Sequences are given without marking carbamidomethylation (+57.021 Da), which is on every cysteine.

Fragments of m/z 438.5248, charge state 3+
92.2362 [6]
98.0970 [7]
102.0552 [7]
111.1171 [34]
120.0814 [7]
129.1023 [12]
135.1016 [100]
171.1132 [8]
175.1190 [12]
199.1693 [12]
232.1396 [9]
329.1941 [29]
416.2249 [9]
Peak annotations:
* 175.1190 = y(1)
* 232.1396 = y(2)
* 329.1941 = y(3)
* 416.2249 = y(4)
* 102.0552 = imm. E
Top hit: KT(ph)GEECISPGR (confidence 0.50); else KTGEECIS(ph)PGR (confidence 0.40)
Protein match: Uncharacterized protein (IE991_29920, A0A927D8W1); Position in protein: 120-130

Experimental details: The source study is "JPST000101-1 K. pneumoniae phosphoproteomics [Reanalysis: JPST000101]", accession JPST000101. The biological source of the sample is Klebsiella pneumoniae. Sample conditions: extract: phosphopeptide enrichment. Proteins were proteolysed with trypsin. Source instrument: TripleTOF 5600.